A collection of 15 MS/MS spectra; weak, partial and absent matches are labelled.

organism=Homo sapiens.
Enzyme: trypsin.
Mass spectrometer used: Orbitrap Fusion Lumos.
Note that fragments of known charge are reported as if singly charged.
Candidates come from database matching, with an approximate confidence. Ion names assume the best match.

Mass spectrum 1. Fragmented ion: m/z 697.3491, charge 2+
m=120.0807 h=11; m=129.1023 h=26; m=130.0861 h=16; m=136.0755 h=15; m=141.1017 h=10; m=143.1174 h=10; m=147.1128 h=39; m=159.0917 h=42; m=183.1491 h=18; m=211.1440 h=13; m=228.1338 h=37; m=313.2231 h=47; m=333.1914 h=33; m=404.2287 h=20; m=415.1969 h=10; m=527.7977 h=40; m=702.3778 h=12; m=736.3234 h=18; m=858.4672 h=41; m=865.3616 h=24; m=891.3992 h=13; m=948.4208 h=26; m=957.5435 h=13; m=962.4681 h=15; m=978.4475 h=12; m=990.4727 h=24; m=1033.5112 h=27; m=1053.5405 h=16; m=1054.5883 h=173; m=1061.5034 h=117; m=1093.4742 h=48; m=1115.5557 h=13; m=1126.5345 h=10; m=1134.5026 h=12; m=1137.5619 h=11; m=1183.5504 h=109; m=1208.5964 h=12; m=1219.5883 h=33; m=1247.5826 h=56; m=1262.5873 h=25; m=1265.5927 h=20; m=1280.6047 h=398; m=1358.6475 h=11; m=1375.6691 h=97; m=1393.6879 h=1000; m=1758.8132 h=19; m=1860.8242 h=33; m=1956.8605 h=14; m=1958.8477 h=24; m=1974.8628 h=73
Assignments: {"147.1128": "y1 +K", "333.1914": "y2 +W", "404.2287": "y3 +A", "1126.5345": "y10", "1183.5504": "y11 +G", "1280.6047": "y12 +P", "211.1440": "b2 +LP", "891.3992": "b9", "990.4727": "b10 +V", "1061.5034": "b11 +A", "1247.5826": "b12 +W", "129.1023": "y1-H2O", "130.0861": "y1-NH3", "1262.5873": "y12-H2O", "183.1491": "a2", "962.4681": "a10", "1033.5112": "a11", "1219.5883": "a12", "1393.6879": "precursor", "159.0917": "immonium W"}
Candidates, best first:
* LPGGNEIGMVAWK + a sodium ion in place of a proton (+21.982 Da) (site open) 0.90
Protein: Acetyl-CoA carboxylase 1 (ACACA, Q13085); Species: Homo sapiens

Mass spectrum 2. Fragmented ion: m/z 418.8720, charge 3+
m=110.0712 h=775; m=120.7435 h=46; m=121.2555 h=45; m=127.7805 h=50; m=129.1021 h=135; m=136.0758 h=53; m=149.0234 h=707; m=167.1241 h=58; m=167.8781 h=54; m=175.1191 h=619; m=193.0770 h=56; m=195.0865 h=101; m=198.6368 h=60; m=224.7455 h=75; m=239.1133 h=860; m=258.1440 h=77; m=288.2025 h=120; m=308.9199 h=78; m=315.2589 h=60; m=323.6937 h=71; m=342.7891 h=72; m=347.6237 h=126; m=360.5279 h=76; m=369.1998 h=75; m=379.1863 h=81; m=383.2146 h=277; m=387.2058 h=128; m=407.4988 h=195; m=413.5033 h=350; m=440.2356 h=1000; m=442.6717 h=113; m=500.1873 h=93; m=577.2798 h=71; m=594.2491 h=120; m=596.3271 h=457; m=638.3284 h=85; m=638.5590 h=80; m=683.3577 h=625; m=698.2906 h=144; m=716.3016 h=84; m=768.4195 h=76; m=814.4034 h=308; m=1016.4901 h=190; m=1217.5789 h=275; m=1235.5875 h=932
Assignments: {"175.1191": "y1 +R", "369.1998": "y2 +H(cam)", "440.2356": "y3 +A", "596.3271": "y5 +GV", "683.3577": "y6 +S", "814.4034": "y7 +M", "1016.4901": "y9 +TT", "577.2798": "y10++ +H", "239.1133": "b2 +TH", "716.3016": "b7", "698.2906": "b7-H2O", "110.0712": "immonium H"}
Candidates, best first:
* THTTMSGVAH(cam)R 0.90
Explained intensity: 51%; Backbone bonds with an ion: 9 of 10; Protein: Propionyl-CoA carboxylase beta chain, mitochondrial (PCCB, P05166); Species: Homo sapiens; Stretches of unproven order: none

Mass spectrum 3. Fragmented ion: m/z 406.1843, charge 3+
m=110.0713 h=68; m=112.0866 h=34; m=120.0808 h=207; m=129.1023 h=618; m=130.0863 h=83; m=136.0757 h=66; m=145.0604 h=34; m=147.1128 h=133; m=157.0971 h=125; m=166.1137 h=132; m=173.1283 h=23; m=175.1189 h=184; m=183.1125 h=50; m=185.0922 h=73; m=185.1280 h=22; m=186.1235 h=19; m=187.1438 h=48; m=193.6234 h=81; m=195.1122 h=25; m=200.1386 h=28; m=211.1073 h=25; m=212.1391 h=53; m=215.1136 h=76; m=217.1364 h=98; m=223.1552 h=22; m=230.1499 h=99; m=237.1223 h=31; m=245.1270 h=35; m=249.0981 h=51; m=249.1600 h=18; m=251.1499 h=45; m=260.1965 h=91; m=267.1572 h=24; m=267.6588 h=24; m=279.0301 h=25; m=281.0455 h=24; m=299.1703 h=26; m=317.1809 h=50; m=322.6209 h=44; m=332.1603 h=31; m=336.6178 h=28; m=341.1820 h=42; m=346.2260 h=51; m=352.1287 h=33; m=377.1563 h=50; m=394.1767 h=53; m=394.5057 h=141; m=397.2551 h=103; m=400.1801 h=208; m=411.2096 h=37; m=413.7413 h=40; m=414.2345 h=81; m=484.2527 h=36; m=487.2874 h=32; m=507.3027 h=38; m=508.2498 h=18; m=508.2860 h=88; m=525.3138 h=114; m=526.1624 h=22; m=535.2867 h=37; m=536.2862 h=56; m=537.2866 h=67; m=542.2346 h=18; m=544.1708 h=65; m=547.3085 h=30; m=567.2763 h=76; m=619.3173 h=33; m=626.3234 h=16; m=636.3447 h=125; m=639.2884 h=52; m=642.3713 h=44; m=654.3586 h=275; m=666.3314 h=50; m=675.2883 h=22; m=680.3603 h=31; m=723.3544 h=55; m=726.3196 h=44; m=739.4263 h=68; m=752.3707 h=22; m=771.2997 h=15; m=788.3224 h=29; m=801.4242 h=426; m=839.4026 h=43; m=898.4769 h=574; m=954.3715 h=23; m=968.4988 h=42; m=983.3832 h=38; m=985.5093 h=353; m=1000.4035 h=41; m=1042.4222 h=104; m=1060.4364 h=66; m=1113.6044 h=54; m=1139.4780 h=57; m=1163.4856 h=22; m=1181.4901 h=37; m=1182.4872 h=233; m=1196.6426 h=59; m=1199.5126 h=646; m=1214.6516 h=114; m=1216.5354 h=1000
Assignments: nothing assigned
Candidates, best first: no peptide assigned

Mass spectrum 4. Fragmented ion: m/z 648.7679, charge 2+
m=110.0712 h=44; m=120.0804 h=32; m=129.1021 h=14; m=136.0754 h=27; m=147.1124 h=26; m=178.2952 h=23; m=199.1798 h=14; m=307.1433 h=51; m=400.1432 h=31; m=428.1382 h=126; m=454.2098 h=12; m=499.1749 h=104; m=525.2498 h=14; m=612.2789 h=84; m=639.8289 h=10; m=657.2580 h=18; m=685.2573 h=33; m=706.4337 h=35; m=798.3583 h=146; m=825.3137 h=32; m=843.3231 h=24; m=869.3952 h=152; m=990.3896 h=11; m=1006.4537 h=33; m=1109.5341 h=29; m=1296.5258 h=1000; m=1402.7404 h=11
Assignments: {"147.1124": "y1 +K", "307.1433": "y2 +C(cam)", "454.2098": "y3 +F", "525.2498": "y4 +A", "612.2789": "y5 +S", "798.3583": "y6 +W", "869.3952": "y7 +A", "1006.4537": "y8 +H", "428.1382": "b3 +C(pyrocam)FH", "499.1749": "b4 +A", "685.2573": "b5 +W", "843.3231": "b7 +SA", "990.3896": "b8 +F", "129.1021": "y1-H2O", "825.3137": "b7-H2O", "400.1432": "a3", "657.2580": "a5", "1296.5258": "precursor", "110.0712": "immonium H", "120.0804": "immonium F"}
Candidates, best first:
* C(pyrocam)FHAWSAFC(cam)K 0.75

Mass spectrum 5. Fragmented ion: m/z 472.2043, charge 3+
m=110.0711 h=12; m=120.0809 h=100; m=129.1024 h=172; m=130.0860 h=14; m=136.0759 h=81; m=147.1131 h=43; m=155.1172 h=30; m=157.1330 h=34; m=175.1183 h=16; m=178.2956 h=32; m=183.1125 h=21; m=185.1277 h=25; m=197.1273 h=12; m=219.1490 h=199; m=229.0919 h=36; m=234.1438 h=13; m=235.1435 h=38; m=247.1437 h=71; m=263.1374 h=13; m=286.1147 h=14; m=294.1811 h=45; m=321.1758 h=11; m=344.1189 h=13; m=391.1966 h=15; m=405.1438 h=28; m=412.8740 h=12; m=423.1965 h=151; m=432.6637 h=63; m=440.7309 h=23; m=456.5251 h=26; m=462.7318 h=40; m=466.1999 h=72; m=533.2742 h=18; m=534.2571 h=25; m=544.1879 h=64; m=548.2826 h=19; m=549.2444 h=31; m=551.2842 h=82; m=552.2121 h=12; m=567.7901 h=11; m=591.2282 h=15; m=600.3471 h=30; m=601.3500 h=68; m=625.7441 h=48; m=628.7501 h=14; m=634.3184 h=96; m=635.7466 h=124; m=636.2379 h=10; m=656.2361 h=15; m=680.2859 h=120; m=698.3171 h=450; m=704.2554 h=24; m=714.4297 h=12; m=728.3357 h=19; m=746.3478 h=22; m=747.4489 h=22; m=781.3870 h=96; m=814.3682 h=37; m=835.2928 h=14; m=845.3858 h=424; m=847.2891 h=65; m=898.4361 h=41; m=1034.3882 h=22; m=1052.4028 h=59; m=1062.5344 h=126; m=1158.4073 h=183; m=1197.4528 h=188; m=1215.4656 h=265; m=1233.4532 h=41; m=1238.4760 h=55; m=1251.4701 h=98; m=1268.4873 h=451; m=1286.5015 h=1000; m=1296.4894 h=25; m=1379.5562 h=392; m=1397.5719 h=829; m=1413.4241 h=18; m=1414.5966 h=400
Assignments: {"147.1131": "y1 +K", "234.1438": "y2 +S", "321.1758": "y3 +S", "551.2842": "y5 +VM", "704.2554": "y6 +D(ca)", "1052.4028": "y10", "1215.4656": "y11 +Y", "1286.5015": "y12 +A", "548.2826": "b6", "432.6637": "b8++ +YD(ca)", "591.2282": "b11++ +VMS", "1268.4873": "b12 +S", "129.1024": "y1-H2O", "130.0860": "y1-NH3", "533.2742": "y5-H2O", "534.2571": "y5-NH3", "344.1189": "y6-NH3++", "1034.3882": "y10-H2O", "1197.4528": "y11-H2O", "183.1125": "b2-NH3", "847.2891": "b8-NH3", "1251.4701": "b12-NH3", "625.7441": "b12-H2O++", "466.1999": "precursor-H2O+++", "1414.5966": "precursor", "136.0759": "immonium Y"}
Candidates, best first:
* KAYGGAYDVMSSK with a calcium ion in place of two protons (+37.947 Da) (unlocalised) 0.90
Protein: Propionyl-CoA carboxylase beta chain, mitochondrial (PCCB, P05166); Species: Homo sapiens

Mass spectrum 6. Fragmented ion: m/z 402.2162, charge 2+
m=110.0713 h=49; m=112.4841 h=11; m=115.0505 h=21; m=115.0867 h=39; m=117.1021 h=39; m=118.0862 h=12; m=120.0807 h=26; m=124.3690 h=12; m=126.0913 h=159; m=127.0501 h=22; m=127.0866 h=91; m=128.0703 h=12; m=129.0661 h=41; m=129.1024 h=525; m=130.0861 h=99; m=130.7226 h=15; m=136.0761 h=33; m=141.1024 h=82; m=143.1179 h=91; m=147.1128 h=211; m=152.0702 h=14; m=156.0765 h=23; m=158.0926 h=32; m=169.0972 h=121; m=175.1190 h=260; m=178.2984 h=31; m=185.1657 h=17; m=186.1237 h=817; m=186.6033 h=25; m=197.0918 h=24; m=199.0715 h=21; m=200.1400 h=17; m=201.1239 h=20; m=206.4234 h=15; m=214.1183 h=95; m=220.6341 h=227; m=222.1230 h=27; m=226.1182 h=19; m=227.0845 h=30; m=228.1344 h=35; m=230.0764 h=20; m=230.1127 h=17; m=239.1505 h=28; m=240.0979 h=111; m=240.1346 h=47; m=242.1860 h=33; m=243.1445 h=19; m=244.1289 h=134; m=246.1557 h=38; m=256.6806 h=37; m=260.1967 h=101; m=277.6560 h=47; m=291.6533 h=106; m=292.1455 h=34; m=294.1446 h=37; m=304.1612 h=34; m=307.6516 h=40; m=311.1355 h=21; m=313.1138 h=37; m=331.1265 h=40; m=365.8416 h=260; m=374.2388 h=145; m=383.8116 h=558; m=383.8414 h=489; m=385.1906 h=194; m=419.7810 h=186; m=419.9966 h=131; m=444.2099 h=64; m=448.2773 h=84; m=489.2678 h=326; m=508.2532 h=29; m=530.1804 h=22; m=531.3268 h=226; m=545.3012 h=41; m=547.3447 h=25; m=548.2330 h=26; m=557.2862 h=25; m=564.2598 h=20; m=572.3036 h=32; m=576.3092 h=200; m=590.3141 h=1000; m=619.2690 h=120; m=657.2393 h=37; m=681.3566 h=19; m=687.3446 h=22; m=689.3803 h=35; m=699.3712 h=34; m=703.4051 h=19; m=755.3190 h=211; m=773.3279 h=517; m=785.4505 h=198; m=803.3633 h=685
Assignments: {"147.1128": "y1 +K", "260.1967": "y2 +L", "374.2388": "y3 +N", "489.2678": "y4 +N(deam)", "590.3141": "y5 +T", "689.3803": "y6 +V", "214.1183": "b2 +NV", "129.1024": "y1-H2O", "130.0861": "y1-NH3", "242.1860": "y2-H2O", "572.3036": "y5-H2O", "197.0918": "b2-NH3", "186.1237": "a2", "313.1138": "TN(deam)N-H2O internal", "331.1265": "TN(deam)N internal", "444.2099": "TN(deam)NL internal"}
Candidates, best first:
* NVTN(deam)NLK 0.98
Explained intensity: 34%; Backbone bonds with an ion: 6 of 6; Stretches of unproven order: none

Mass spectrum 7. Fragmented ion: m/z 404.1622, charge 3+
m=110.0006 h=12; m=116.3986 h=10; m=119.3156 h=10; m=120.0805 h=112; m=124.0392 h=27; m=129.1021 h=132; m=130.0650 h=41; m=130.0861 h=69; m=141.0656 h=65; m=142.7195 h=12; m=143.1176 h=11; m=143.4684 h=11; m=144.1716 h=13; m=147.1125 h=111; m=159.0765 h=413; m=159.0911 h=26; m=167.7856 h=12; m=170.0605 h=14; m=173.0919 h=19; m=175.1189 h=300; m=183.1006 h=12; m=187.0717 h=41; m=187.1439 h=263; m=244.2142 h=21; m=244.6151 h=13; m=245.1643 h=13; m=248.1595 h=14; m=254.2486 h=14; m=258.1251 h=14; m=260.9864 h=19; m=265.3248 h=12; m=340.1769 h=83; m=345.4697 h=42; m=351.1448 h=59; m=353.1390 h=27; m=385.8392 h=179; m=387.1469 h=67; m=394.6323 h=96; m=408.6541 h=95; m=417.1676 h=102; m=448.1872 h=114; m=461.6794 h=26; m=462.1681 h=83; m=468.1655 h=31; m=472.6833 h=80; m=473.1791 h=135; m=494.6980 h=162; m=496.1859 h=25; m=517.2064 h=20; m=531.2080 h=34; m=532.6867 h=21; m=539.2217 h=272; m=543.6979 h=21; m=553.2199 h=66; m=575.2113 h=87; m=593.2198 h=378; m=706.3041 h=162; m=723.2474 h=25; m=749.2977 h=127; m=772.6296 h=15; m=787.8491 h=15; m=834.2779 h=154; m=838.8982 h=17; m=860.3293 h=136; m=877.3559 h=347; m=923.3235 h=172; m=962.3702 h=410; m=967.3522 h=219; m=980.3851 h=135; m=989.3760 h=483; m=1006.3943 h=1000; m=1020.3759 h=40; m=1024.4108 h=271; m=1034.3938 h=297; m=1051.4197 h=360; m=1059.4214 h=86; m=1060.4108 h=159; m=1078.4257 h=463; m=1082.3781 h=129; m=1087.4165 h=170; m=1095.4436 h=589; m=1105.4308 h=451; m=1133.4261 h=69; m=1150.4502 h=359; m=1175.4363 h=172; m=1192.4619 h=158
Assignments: {"147.1125": "y1 +K", "248.1595": "y2 +T", "448.1872": "y6++", "1024.4108": "y7 +E", "1095.4436": "y8 +A", "187.0717": "b2 +DA", "129.1021": "y1-H2O", "130.0861": "y1-NH3", "877.3559": "y6-H2O", "1006.3943": "y7-H2O", "1078.4257": "y8-NH3", "539.2217": "y8-H2O++", "159.0765": "a2", "120.0805": "immonium F", "159.0911": "immonium W"}
Candidates, best first:
* DAEEWFFTK with a calcium ion in place of two protons (+37.947 Da) (unlocalised) 0.90
Protein: Keratin, type I cytoskeletal 14 (KRT14, P02533); Species: Homo sapiens

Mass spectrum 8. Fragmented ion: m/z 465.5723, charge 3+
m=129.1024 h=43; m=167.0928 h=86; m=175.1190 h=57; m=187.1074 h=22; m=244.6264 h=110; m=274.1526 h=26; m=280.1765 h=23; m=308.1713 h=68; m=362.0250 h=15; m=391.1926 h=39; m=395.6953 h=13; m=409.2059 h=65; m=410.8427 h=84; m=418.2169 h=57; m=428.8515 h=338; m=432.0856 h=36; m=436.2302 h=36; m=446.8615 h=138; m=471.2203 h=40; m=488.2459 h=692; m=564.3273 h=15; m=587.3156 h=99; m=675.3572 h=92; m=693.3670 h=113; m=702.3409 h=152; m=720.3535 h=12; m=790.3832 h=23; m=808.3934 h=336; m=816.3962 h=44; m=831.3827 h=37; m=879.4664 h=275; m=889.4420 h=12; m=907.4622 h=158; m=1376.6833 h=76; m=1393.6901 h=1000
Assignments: {"175.1190": "y1 +R", "391.1926": "y3 +SE", "488.2459": "y4 +P", "244.6264": "y4++", "587.3156": "y5 +V", "702.3409": "y6 +D", "831.3827": "y7 +E", "308.1713": "b2 +(cam)-HI", "436.2302": "b3 +Q", "564.3273": "b4 +K", "693.3670": "b5 +E", "808.3934": "b6 +D", "907.4622": "b7 +V", "471.2203": "y4-NH3", "418.2169": "b3-H2O", "274.1526": "b4-NH3++", "675.3572": "b5-H2O", "790.3832": "b6-H2O", "395.6953": "b6-H2O++", "167.0928": "a1", "280.1765": "a2", "879.4664": "a7"}
Candidates, best first:
* (cam)-HIQKEDVPSER 0.55
* H(cam)IQKEDVPSER 0.20
Same sequence; the site is what is uncertain.

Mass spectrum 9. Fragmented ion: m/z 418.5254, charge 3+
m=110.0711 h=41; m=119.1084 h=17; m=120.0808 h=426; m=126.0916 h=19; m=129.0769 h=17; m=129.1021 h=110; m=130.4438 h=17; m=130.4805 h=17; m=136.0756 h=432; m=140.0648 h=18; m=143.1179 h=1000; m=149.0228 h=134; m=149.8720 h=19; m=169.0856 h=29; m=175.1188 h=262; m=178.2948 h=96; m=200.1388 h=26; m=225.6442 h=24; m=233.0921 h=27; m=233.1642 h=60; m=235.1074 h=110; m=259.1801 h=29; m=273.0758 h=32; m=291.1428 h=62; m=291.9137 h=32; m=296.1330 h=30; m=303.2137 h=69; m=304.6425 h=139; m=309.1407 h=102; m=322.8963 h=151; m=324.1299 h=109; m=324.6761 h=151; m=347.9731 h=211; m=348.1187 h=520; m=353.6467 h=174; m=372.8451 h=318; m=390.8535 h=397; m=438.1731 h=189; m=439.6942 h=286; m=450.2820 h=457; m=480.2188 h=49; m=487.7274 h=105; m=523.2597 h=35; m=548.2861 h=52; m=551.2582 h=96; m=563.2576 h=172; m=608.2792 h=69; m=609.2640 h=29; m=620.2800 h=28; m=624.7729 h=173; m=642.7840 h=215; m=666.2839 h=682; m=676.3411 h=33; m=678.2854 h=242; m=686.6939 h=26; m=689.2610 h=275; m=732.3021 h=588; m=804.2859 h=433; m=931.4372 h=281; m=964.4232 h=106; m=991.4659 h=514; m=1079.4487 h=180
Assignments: {"175.1188": "y1 +R", "303.2137": "y2 +K", "450.2820": "y3 +F", "225.6442": "y3++", "439.6942": "y6++ +FQD(ca)", "991.4659": "y7 +L", "523.2597": "b4", "804.2859": "b6 +QD(ca)", "1079.4487": "b8 +FK", "487.7274": "y7-NH3++", "235.1074": "a2", "120.0808": "immonium F"}
Candidates, best first:
* DFLFQDFKR and a calcium ion in place of two protons (+37.947 Da), position not fixed by the fragments 0.90
Protein: Unconventional myosin-Ig (MYO1G, B0I1T2); Species: Homo sapiens

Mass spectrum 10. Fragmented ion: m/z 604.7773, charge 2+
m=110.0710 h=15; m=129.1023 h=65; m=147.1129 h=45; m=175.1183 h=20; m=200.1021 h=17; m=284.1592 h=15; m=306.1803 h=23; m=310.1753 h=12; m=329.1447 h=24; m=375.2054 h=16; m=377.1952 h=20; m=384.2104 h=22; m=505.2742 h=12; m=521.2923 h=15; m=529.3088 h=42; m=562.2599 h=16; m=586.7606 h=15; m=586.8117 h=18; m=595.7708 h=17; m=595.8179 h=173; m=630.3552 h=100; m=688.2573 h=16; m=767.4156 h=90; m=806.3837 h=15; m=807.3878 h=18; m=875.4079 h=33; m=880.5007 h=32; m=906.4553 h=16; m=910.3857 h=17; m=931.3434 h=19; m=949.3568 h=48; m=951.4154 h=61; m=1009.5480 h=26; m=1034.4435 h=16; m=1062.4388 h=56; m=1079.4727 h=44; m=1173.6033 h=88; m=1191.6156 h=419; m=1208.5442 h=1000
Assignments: {"147.1129": "y1 +K", "521.2923": "y5", "688.2573": "b6", "949.3568": "b9 +SSS", "1062.4388": "b10 +L", "129.1023": "y1-H2O", "931.3434": "b9-H2O", "1034.4435": "a10", "595.7708": "precursor-H2O++", "1208.5442": "precursor"}
Candidates, best first:
* M(ox)D(-h2o)QDSLSSSLK 0.10
* M(ox)DQD(-h2o)SLSSSLK 0.10
* M(ox)DQDS(-h2o)LSSSLK 0.05
Same sequence; the site is what is uncertain.

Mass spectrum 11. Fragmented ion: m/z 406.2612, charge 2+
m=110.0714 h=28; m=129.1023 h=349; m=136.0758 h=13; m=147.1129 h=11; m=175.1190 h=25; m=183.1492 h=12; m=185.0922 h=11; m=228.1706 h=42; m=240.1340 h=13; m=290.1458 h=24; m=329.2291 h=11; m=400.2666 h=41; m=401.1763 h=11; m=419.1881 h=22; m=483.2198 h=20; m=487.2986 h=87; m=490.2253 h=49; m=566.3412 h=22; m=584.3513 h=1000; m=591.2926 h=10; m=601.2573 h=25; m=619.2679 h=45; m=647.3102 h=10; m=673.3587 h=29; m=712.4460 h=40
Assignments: {"147.1129": "y1 +K", "400.2666": "y3 +RP", "487.2986": "y4 +S", "584.3513": "y5 +P", "712.4460": "y6 +K", "228.1706": "b2 +VK", "129.1023": "y1-H2O", "566.3412": "y5-H2O", "185.0922": "PS internal"}
Candidates, best first:
* VKPSRPK 0.99
Explained intensity: 82%; Backbone bonds with an ion: 5 of 6; Protein: Capping protein-inhibiting regulator of actin dynamics (CRACD, Q6ZU35); Species: Homo sapiens; Stretches of unproven order: R5-P6

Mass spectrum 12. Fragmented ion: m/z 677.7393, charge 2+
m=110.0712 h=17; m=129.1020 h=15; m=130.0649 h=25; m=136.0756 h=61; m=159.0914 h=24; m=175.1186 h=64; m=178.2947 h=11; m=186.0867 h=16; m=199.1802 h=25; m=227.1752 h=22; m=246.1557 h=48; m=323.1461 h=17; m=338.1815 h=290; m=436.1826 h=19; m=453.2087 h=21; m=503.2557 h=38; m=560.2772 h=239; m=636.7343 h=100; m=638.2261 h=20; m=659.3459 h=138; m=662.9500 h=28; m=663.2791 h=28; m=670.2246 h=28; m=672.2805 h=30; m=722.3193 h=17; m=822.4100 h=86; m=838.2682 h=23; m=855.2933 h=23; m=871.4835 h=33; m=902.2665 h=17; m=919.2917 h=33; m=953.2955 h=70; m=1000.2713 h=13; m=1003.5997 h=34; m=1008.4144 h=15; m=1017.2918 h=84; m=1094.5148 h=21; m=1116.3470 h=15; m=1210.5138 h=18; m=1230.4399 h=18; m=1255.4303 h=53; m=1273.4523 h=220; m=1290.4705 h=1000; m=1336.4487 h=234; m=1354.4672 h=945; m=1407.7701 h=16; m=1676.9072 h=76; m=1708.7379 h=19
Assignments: nothing assigned
Candidates, best first: unidentified

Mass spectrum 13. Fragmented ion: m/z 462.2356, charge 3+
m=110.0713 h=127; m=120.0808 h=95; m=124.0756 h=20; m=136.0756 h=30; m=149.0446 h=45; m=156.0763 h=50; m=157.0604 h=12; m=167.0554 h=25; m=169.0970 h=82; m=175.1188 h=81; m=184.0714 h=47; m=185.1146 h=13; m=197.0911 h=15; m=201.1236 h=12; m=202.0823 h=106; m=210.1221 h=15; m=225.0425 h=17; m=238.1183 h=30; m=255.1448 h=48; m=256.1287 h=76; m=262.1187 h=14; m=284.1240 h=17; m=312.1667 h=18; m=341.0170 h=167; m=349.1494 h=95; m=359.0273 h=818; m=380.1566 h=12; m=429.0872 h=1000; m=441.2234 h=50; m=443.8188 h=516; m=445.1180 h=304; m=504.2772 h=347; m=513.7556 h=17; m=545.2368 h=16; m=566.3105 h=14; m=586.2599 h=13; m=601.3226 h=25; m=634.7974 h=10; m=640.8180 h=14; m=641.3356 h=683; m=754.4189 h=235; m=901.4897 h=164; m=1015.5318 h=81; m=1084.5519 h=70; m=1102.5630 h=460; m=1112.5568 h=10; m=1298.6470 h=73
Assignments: {"175.1188": "y1 +R", "504.2772": "y4 +SLE", "641.3356": "y5 +H", "754.4189": "y6 +L", "901.4897": "y7 +F", "1015.5318": "y8 +N", "1084.5519": "y9 +S(-h2o)", "202.0823": "b2 +NS", "312.1667": "y5-H2O++", "184.0714": "b2-H2O", "284.1240": "b3-NH3", "238.1183": "SVS(-h2o)-H2O internal", "256.1287": "SVS(-h2o) internal", "110.0713": "immonium H", "120.0808": "immonium F"}
Candidates, best first:
* NSVS(-h2o)NFLHSLER 0.65
* NS(-h2o)VSNFLHSLER 0.25
Same sequence; the site is what is uncertain.
Protein: Acetyl-CoA carboxylase 1 (ACACA, Q13085); Species: Homo sapiens

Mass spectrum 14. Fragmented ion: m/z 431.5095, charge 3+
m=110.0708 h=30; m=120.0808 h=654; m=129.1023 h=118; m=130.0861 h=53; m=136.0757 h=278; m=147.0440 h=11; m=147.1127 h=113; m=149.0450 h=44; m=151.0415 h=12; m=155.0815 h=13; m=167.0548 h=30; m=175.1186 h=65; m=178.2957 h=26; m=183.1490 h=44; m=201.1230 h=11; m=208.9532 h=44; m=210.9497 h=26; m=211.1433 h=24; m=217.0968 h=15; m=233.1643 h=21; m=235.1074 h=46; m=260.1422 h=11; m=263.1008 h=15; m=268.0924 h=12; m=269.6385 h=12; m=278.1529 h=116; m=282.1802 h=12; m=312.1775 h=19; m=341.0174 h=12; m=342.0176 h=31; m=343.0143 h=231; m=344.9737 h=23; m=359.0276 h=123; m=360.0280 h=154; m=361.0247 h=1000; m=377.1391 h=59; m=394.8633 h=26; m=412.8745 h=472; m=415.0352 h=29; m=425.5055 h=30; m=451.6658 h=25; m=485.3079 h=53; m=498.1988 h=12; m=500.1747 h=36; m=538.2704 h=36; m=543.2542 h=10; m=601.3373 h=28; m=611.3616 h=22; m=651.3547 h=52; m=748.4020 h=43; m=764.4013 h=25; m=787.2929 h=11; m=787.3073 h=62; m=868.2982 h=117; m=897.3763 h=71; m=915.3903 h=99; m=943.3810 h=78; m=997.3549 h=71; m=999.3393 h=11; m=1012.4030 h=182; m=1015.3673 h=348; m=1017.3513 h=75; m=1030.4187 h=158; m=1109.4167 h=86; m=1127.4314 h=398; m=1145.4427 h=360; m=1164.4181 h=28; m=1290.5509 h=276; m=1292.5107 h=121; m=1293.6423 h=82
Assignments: {"147.1127": "y1 +K", "278.1529": "y2 +M", "915.3903": "y8", "1030.4187": "y9 +D", "1145.4427": "y10 +D", "263.1008": "b2 +FD", "1015.3673": "b9", "129.1023": "y1-H2O", "130.0861": "y1-NH3", "260.1422": "y2-H2O", "897.3763": "y8-H2O", "1012.4030": "y9-H2O", "1127.4314": "y10-H2O", "997.3549": "b9-H2O", "235.1074": "a2", "425.5055": "precursor-H2O+++", "1292.5107": "precursor", "120.0808": "immonium F"}
Candidates, best first:
* FDDAVVQSDMK, carrying a calcium ion in place of two protons (+37.947 Da) at an undetermined site 0.90
Protein: Heat shock cognate 71 kDa protein (HSPA8, P11142); Species: Homo sapiens

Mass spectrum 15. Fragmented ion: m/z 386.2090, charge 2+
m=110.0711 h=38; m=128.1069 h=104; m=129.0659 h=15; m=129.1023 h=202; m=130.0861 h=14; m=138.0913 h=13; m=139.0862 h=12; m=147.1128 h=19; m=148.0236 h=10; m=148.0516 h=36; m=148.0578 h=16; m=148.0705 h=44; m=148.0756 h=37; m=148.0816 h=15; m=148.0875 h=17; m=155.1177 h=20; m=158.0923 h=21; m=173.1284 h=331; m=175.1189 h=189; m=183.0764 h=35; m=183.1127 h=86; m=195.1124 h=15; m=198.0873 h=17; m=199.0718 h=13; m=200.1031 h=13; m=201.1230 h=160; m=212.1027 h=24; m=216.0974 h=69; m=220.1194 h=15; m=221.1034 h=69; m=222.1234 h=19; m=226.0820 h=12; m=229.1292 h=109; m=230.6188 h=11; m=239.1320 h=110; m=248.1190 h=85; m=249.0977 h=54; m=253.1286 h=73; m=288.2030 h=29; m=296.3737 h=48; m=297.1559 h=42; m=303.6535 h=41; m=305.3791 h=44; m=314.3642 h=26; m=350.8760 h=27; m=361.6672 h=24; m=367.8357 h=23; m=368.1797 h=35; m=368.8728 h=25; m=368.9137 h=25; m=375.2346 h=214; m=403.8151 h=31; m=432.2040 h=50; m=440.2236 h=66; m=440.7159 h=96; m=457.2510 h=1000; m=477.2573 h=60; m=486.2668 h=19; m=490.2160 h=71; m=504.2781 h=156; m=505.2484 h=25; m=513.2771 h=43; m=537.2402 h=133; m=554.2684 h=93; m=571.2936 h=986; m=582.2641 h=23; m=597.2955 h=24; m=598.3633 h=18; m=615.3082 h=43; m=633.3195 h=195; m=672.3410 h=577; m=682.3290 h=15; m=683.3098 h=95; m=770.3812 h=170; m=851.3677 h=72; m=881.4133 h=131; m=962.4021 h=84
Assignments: {"175.1189": "y1 +R", "457.2510": "y4 +PNA", "229.1292": "y4++", "571.2936": "y5 +N", "672.3410": "y6 +T", "201.1230": "b2 +VT", "597.2955": "b6", "158.0923": "y1-NH3", "440.2236": "y4-NH3", "554.2684": "y5-NH3", "183.1127": "b2-H2O", "297.1559": "b3-H2O", "173.1284": "a2", "198.0873": "TN-H2O internal", "212.1027": "NP internal", "216.0974": "TN internal"}
Candidates, best first:
* VTNPNAR 0.90
Explained intensity: 54%; Backbone bonds with an ion: 4 of 6; Protein: Large ribosomal subunit protein eL32 (RPL32, P62910); Species: Homo sapiens; Stretches of unproven order: P4-A6